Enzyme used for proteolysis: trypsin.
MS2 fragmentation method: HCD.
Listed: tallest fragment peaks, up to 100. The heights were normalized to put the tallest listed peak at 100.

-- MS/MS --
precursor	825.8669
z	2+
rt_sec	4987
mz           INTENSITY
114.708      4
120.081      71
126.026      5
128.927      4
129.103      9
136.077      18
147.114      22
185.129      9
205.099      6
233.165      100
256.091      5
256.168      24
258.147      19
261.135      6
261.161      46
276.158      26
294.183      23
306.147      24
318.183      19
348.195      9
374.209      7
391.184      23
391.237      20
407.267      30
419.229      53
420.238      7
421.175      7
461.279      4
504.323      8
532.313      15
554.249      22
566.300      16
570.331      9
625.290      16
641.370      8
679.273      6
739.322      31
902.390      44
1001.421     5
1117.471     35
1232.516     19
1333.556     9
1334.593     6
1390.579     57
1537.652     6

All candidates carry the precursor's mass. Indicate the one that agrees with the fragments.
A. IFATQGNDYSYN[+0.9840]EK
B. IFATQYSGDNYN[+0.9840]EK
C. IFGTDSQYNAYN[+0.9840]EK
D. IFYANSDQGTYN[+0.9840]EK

Best fit: C
b and y ions matched in the spectrum: 7 for A, 7 for B, 15 for C and 7 for D.

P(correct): 99%
Peak labels:
120.08 → imm(F)
129.10 → y1-H2O
136.08 → imm(Y)
147.11 → y1
205.10 → int. FG
233.17 → a2
258.15 → y2-H2O
261.16 → b2
276.16 → y2
306.15 → int. FGT
318.18 → b3
391.18 → y3
391.24 → a4
419.23 → b4
421.18 → int. FGTD
554.25 → y4
625.29 → y5
739.32 → y6
902.39 → y7
1117.47 → y9
1232.52 → y10
1333.56 → y11
1390.58 → y12
1537.65 → y13